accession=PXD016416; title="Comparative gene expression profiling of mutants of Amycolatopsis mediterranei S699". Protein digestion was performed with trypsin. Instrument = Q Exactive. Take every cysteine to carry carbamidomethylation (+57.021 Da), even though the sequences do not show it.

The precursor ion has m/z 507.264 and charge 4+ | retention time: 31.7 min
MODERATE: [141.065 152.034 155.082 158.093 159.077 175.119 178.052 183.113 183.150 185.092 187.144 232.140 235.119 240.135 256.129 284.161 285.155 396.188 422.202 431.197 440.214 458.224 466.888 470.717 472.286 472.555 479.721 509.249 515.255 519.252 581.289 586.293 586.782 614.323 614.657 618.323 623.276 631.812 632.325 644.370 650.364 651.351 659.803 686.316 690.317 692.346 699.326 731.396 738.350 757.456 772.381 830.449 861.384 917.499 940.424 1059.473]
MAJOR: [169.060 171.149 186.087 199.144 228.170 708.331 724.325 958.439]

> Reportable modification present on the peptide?
The answer is no.

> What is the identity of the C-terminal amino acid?
R (arginine).

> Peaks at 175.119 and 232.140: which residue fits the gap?
The gap amounts to 57.021; the matching residue is glycine (G) at residue mass 57.021.

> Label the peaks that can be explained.
y1 175.119 | y2 232.140 | y5 623.276 | y6 724.325 | y7 861.384 | y7(2+) 431.197 | y8 958.439 | y8(2+) 479.721 | y12(2+) 659.803 | y13(2+) 708.331 | y13(3+) 472.555 | y14(2+) 772.381 | y14(3+) 515.255 | y17(3+) 614.323 | b2 186.087 | b3 285.155 | y8-H2O 940.424 | y8-H2O(2+) 470.717 | y13-H2O(2+) 699.326 | b2-NH3 169.060 | a2 158.093 | int GT-H2O 141.065 | int PG 155.082 | int GT 159.077 | int VV-CO 171.149 | int VV 199.144 | int VK 228.170 | int PH 235.119 | int PGT 256.129 | int PGTTT 458.224 | y17(3+) isotope 614.657

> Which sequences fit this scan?
GQVVVKPGTTTPHTDFEGR
Reliability: near certain